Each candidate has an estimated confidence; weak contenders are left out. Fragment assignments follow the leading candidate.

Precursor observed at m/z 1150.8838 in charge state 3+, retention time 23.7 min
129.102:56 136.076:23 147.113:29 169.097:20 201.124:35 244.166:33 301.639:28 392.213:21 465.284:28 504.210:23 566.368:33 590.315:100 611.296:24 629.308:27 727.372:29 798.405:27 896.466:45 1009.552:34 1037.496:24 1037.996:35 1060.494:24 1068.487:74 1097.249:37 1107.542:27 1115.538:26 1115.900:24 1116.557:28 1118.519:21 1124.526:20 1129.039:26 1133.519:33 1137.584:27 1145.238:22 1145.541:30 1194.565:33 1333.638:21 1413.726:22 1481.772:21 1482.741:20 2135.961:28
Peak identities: none made
First choice: none found
Measured neutral mass: 3449.630 Da

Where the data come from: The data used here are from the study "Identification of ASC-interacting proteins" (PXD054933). Material from Mus musculus was analysed. Sample conditions: material: bone marrow-derived macrophages; genotype: Asc knockout; treatment: LPS plus ATP; dose: LPS 500 ng/mL, ATP 5 mM; extract: anti-ASC immunoprecipitation. The protein sample was treated with trypsin for digestion. Recorded with HCD fragmentation (instrument: Q Exactive HF).